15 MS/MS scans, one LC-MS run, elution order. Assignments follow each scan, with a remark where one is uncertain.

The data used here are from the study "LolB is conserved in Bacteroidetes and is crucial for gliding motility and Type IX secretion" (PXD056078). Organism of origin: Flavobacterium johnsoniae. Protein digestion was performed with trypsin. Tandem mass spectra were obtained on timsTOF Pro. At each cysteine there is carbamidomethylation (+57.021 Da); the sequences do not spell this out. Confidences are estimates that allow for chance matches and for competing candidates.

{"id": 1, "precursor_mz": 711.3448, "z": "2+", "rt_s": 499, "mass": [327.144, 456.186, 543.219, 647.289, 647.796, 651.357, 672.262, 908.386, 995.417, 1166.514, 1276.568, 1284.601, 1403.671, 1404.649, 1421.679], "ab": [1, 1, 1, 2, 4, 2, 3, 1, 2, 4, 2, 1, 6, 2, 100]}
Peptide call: KQGISHVESEGGGH, probability 90%
Theoretical neutral mass: 1420.6695 Da
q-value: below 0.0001
Observed mass: 1420.675 Da
Explained peaks: 327.14 y4, 456.19 y5, 543.22 y6, 647.29 y13(2+), 651.36 b6, 672.26 y7, 908.39 y9, 995.42 y10, 1276.57 y13-NH3, 1421.68 precursor

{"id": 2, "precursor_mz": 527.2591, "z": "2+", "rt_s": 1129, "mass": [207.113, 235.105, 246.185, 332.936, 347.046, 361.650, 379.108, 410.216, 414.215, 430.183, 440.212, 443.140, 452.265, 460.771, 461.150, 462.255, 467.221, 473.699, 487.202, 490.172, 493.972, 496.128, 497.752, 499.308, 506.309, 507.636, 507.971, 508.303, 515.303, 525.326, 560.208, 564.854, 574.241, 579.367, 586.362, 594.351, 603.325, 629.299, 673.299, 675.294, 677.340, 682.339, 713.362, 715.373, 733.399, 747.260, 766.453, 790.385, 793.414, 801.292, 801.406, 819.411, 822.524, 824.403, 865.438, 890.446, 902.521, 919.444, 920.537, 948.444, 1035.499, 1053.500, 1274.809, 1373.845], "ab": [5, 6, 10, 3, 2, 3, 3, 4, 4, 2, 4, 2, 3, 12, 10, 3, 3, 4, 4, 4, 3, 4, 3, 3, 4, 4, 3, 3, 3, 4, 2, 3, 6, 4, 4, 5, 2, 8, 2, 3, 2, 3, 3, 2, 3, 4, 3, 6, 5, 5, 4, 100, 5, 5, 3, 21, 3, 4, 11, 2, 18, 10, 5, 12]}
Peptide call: YASEDEIVK, probability 90%
Theoretical neutral mass: 1052.5026 Da
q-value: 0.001
Observed mass: 1052.504 Da
Explained peaks: 207.11 a2, 235.11 b2, 246.19 y2, 410.22 y7(2+), 461.15 int. SEDE, 487.20 int. EDEI, 603.33 y5, 801.41 y7-H2O, 819.41 y7, 890.45 y8

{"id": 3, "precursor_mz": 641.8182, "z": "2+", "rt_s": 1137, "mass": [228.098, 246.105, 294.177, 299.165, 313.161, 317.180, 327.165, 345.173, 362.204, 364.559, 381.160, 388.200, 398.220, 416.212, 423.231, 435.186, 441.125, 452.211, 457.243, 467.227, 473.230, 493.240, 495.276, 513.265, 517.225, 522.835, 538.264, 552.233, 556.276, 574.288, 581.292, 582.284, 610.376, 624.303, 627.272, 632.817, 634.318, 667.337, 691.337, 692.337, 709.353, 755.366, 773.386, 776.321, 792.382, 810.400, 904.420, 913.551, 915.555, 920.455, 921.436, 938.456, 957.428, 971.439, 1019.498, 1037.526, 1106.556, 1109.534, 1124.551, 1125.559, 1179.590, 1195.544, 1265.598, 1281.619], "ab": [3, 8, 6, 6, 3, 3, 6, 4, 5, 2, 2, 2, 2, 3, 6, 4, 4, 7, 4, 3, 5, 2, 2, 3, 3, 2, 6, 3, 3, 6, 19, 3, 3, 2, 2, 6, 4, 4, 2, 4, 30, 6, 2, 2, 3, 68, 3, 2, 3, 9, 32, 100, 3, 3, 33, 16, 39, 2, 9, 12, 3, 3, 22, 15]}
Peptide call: SASVQTQASEFK, probability 99%
Theoretical neutral mass: 1281.6201 Da
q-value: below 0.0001
Observed mass: 1281.622 Da
Explained peaks: 228.10 b3-H2O, 246.11 b3, 294.18 y2, 317.18 a4, 327.17 b4-H2O, 345.17 b4, 416.21 int. SVQT, 423.23 y3, 435.19 int. ASEF, 457.24 int. VQTQ, 473.23 b5, 556.28 b6-H2O, 574.29 b6, 581.29 y5, 632.82 precursor-H2O(2+), 691.34 y6-H2O, 692.34 y6-NH3, 709.35 y6, 755.37 b8-H2O, 773.39 b8, 792.38 y7-H2O, 810.40 y7, 920.46 y8-H2O, 921.44 y8-NH3, 938.46 y8, 971.44 b10-H2O, 1019.50 y9-H2O, 1037.53 y9, 1106.56 y10-H2O, 1124.55 y10

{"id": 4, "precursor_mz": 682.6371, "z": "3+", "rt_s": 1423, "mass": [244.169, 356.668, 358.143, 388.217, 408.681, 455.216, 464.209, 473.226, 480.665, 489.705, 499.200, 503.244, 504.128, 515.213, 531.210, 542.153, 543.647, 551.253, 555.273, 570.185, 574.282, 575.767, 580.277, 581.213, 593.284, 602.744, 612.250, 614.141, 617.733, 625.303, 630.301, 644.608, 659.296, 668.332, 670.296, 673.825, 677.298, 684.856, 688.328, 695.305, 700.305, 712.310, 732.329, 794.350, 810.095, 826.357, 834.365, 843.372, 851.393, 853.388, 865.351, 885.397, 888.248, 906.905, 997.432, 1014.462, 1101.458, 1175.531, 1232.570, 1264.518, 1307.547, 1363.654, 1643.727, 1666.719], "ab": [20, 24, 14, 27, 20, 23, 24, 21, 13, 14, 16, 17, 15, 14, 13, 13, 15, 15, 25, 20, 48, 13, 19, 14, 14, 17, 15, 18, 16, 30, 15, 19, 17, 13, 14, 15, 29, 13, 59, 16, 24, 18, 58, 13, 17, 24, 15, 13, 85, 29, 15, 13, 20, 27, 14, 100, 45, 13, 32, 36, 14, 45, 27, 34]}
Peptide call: TNEGGGLTNTSYYNADGSPK, probability 90%
Theoretical neutral mass: 2044.8974 Da
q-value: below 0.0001
Observed mass: 2044.889 Da
Explained peaks: 244.17 y2, 388.22 y4, 503.24 y5, 515.21 int. TSYY, 551.25 y10(2+), 574.28 y6, 688.33 y7, 700.31 y13-H2O(2+), 826.36 b9-H2O, 834.37 y8-NH3, 851.39 y8, 906.91 y18-H2O(2+), 997.43 y9-NH3, 1014.46 y9

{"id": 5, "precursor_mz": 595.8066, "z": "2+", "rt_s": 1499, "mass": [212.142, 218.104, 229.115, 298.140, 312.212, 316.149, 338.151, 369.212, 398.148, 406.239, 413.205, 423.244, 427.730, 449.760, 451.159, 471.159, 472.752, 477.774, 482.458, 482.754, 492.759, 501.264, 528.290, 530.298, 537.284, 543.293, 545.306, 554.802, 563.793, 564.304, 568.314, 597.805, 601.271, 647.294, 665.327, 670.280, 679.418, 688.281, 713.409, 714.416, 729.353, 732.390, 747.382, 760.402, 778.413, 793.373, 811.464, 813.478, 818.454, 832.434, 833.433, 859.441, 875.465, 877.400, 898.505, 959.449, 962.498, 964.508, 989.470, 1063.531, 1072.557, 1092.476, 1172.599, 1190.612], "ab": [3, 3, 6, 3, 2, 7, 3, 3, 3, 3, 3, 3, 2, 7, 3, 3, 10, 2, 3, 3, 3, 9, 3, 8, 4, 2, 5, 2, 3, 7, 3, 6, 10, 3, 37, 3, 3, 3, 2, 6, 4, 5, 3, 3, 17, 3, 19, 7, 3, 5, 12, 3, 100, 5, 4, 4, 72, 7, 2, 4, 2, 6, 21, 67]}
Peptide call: DLSPLAGM[Oxidation]DKK, probability 90%
Theoretical neutral mass: 1189.6013 Da
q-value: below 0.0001
Observed mass: 1189.599 Da
Explained peaks: 229.12 b2, 298.14 b3-H2O, 316.15 b3, 369.21 int. SPLA, 413.21 b4, 472.75 y9-H2O(2+), 665.33 y6, 714.42 y7-CH4SO, 760.40 y7-H2O, 778.41 y7, 811.46 y8-CH4SO, 875.47 y8, 898.51 y9-CH4SO, 962.50 y9, 1190.61 precursor

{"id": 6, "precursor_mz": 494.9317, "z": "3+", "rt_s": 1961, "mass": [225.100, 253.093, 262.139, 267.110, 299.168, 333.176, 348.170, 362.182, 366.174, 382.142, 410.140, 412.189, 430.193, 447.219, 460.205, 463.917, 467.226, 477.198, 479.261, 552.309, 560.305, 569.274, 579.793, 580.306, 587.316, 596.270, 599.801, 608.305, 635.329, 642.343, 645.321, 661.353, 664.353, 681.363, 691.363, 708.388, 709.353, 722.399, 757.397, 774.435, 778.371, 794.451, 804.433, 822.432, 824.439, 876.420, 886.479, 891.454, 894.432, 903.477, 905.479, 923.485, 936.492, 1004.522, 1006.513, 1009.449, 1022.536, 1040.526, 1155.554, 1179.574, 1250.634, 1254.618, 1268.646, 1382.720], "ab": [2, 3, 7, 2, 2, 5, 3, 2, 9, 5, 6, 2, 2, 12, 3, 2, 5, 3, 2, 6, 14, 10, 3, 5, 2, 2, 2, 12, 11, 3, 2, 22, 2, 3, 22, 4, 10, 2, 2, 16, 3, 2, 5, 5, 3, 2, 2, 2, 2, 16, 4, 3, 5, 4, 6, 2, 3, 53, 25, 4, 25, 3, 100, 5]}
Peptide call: TILDHELTLNADK, probability 99%
Theoretical neutral mass: 1481.7726 Da
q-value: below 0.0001
Observed mass: 1481.773 Da
Explained peaks: 225.10 int. DH-CO, 253.09 int. DH, 262.14 y2, 267.11 int. HE, 333.18 y3, 366.17 int. LDH, 430.19 y4-NH3, 447.22 y4, 479.26 int. ILDH, 552.31 a5, 560.31 y5, 569.27 y10-H2O(2+), 580.31 b5, 661.35 y6, 691.36 y12(2+), 709.35 b6, 757.40 y7-NH3, 774.44 y7, 804.43 b7-H2O, 822.43 b7, 903.48 y8, 905.48 b8-H2O, 923.49 b8, 1022.54 y9-H2O, 1040.53 y9, 1155.55 y10, 1250.63 y11-H2O, 1268.65 y11

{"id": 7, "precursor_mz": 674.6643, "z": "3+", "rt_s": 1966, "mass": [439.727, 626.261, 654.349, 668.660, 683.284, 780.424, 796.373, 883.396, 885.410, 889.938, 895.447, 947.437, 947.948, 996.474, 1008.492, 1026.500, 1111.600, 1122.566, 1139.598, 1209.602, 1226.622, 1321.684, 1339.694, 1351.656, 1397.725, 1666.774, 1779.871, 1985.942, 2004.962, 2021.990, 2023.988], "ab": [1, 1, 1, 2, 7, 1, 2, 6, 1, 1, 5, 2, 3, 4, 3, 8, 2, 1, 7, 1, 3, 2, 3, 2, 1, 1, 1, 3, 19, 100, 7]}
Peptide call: KDLSLNHSMISLGSCTMK, probability 90%
Theoretical neutral mass: 2020.9744 Da
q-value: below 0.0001
Observed mass: 2020.971 Da
Explained peaks: 439.73 b8-NH3(2+), 626.26 y5, 654.35 b6-NH3, 668.66 precursor-H2O(3+), 683.28 y6, 796.37 y7, 883.40 y8, 889.94 y16(2+), 895.45 b8, 947.44 y17(2+), 996.47 y9, 1008.49 b9-H2O, 1026.50 b9, 1122.57 b10-NH3, 1139.60 b10, 1209.60 b11-NH3, 1226.62 b11, 1321.68 b12-H2O, 1339.69 b12

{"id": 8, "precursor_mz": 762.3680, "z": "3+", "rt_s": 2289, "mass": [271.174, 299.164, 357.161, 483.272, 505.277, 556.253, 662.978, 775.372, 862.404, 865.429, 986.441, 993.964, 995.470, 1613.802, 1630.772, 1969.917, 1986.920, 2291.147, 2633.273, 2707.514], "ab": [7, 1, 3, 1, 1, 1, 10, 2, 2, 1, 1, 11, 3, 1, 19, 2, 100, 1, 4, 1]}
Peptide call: AAGVPCVPGSDGLLESYEHAQK, probability 90%
Theoretical neutral mass: 2284.0794 Da
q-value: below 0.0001
Observed mass: 2284.082 Da
Explained peaks: 357.16 int. VPC, 483.27 y4, 556.25 b6, 775.37 y6, 862.40 y7, 865.43 y16(2+), 993.96 y18(2+), 1630.77 y15, 1986.92 y18

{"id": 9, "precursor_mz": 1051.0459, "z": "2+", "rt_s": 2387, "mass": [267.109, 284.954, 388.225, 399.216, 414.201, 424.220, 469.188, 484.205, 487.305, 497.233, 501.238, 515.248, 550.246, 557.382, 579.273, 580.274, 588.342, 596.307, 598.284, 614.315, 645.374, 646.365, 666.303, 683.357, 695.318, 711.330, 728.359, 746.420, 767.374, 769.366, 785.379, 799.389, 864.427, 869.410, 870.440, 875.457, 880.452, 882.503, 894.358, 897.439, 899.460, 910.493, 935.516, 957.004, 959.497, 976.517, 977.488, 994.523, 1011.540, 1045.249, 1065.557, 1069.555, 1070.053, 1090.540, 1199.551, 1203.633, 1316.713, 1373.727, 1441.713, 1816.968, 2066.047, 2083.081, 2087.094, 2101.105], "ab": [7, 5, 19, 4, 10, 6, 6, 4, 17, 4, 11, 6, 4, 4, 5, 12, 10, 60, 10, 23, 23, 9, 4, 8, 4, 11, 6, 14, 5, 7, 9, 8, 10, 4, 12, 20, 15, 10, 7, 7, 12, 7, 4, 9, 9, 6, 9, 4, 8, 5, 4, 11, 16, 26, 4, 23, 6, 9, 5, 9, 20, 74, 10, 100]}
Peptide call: GNIETVNGLINTETGTVNVR, probability 99%
Theoretical neutral mass: 2100.0811 Da
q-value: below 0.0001
Observed mass: 2100.077 Da
Explained peaks: 388.23 y3, 414.20 b4, 487.31 y4, 497.23 b5-H2O, 515.25 b5, 588.34 y5, 596.31 b6-H2O, 614.32 b6, 645.37 y6, 711.33 b7-NH3, 728.36 b7, 746.42 y7, 767.37 b8-H2O, 785.38 b8, 875.46 y8, 880.45 b9-H2O, 957.00 y18-NH3(2+), 959.50 y9-NH3, 976.52 y9, 994.52 b10-NH3, 1011.54 b10, 1090.54 y10, 1203.63 y11, 1316.71 y12, 1373.73 y13, 1816.97 y17

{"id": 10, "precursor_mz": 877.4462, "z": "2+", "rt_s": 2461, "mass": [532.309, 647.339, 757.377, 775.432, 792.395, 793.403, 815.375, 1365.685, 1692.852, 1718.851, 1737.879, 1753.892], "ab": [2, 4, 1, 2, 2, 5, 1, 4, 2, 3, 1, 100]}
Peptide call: AVAFFEQWKDNSALK, probability 90%
Theoretical neutral mass: 1752.8835 Da
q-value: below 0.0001
Observed mass: 1752.878 Da
Explained peaks: 532.31 y5, 647.34 y6, 775.43 y7, 792.40 y13(2+), 1365.69 y11, 1753.89 precursor

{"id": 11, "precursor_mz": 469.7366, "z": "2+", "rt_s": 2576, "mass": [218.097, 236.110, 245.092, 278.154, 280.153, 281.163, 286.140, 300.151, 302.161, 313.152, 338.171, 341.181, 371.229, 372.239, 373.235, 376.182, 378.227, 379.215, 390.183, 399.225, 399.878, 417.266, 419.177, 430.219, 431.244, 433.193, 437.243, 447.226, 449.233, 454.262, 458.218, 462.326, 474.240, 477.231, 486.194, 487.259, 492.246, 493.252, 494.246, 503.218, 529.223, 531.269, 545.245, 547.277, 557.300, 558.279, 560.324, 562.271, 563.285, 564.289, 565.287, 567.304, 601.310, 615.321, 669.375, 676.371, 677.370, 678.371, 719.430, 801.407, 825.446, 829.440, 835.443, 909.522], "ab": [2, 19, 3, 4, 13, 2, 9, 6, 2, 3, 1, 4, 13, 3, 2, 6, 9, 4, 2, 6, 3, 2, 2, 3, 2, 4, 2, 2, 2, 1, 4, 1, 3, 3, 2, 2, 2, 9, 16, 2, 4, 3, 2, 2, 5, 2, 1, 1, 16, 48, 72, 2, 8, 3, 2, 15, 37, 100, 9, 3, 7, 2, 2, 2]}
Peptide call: DFLADVMK, probability 90%
Theoretical neutral mass: 937.4579 Da
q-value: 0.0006
Observed mass: 937.459 Da
Explained peaks: 245.09 b2-H2O, 278.15 y2, 376.18 b3, 447.23 b4, 474.24 y4-H2O, 492.25 y4, 563.29 y5, 676.37 y6

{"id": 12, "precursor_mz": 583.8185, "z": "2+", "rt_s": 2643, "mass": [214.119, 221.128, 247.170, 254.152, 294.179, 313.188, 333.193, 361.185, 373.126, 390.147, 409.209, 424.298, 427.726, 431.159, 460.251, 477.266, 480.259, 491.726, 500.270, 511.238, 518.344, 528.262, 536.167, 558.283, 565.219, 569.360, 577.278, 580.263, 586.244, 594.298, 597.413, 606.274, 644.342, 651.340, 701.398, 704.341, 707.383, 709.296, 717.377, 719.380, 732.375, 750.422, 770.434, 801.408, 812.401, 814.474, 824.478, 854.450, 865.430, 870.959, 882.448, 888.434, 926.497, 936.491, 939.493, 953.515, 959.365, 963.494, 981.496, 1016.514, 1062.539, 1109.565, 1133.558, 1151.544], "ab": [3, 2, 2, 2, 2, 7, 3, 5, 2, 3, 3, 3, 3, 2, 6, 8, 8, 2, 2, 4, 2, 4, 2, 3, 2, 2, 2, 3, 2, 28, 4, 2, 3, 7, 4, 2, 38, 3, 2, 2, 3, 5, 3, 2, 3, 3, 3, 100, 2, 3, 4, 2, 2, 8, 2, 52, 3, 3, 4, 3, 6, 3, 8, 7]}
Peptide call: NVVFLNFTGR, probability 99%
Theoretical neutral mass: 1165.6244 Da
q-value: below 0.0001
Observed mass: 1165.622 Da
Explained peaks: 214.12 b2, 313.19 b3, 333.19 y3, 427.73 y7(2+), 460.25 b4, 477.27 y8(2+), 480.26 y4, 577.28 y5-NH3, 594.30 y5, 707.38 y6, 854.45 y7, 936.49 y8-NH3, 953.52 y8

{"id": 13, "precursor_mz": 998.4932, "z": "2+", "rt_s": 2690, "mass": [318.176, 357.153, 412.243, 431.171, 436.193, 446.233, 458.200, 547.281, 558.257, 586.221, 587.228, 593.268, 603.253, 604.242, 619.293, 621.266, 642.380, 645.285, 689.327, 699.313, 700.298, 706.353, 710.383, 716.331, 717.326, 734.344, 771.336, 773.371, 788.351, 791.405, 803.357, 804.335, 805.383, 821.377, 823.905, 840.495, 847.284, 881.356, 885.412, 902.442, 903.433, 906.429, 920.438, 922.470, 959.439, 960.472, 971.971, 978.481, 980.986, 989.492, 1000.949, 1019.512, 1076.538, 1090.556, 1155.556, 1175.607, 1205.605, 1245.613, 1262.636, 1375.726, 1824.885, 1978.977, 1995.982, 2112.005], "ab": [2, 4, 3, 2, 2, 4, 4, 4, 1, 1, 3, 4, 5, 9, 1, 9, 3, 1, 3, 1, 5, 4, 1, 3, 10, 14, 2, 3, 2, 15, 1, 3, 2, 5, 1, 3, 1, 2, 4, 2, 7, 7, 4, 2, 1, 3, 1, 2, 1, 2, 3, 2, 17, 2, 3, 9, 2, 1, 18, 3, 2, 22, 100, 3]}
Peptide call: NGANTYISVGLDPFTQGNK, probability 99%
Theoretical neutral mass: 1994.9698 Da
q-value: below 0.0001
Observed mass: 1994.972 Da
Explained peaks: 318.18 y3, 357.15 b4, 446.23 y4, 458.20 b5, 547.28 y5, 593.27 a6, 603.25 b6-H2O, 604.24 b6-NH3, 621.27 b6, 706.35 a7, 716.33 b7-H2O, 717.33 b7-NH3, 734.34 b7, 791.41 y7, 803.36 b8-H2O, 821.38 b8, 902.44 b9-H2O, 903.43 b9-NH3, 906.43 y8, 920.44 b9, 959.44 b10-H2O, 989.49 precursor-H2O(2+), 1019.51 y9, 1076.54 y10, 1090.56 b11, 1175.61 y11, 1245.61 y12-NH3, 1262.64 y12, 1375.73 y13, 1824.89 y17, 1995.98 precursor

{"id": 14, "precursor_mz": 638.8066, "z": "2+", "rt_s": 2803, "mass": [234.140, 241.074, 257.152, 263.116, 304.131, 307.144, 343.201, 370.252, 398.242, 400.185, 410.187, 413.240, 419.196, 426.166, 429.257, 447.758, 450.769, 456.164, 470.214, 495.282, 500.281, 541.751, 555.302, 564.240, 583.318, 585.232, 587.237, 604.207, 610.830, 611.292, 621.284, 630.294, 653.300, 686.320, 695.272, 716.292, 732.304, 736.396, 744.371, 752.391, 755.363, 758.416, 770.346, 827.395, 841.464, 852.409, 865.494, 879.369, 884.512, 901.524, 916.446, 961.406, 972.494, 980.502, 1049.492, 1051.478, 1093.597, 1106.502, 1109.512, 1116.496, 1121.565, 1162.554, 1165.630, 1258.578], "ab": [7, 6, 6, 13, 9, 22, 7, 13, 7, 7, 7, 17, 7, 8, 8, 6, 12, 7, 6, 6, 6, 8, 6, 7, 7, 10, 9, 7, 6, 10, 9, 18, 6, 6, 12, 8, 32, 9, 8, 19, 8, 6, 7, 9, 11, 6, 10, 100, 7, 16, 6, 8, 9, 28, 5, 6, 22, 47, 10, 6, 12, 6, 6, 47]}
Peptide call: GLGGLFFDYCK, probability 50%; or GIGGLFFDYCK, probability 50%
Observed mass: 1275.599 Da
Explained peaks (top candidate): 307.14 y2, 398.24 b5, 426.17 int. FDY, 470.21 y3, 585.23 y4, 630.29 precursor-NH3(2+), 732.30 y5, 879.37 y6, 1049.49 y8, 1106.50 y9
Apparently also in the isolation window: LALDLEIATYR/2 at m/z 639.35, with 413.24 b4, 752.39 y6, 980.50 y8, 1093.60 y9

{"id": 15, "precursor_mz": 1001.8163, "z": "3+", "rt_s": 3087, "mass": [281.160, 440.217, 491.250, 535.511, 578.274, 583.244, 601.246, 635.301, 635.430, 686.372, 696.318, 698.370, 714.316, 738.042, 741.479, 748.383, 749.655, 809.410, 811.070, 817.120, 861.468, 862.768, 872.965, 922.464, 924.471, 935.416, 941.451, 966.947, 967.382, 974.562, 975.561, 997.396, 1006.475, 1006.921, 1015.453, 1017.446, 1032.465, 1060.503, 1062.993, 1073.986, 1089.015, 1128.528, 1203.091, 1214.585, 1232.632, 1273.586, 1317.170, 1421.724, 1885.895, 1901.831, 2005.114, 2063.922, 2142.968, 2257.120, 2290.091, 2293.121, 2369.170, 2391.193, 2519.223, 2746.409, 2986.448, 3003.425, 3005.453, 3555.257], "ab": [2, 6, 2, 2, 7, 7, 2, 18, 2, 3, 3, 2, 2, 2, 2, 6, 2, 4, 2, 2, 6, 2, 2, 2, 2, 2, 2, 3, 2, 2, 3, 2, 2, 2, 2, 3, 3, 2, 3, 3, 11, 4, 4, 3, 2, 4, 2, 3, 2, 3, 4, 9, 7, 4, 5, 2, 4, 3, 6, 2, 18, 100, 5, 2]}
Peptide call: EQDIDLIIMGSHGSSGMEELLIGSNTEK, probability 90%
Theoretical neutral mass: 3002.4213 Da
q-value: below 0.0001
Observed mass: 3002.427 Da
Explained peaks: 491.25 y4, 578.27 y5, 583.24 b5-H2O, 601.25 b5, 635.30 y6, 696.32 b6-H2O, 748.38 y7, 809.41 b7-H2O, 861.47 y8, 966.95 y19(2+), 974.56 y9, 1006.92 b19-NH3(2+), 1015.45 b19(2+), 1032.47 y20(2+), 1062.99 b20-H2O(2+), 1089.02 y21(2+), 1128.53 b21(2+), 1232.63 y11, 2063.92 y20, 2142.97 b20, 2290.09 y22, 2369.17 b22, 3003.43 precursor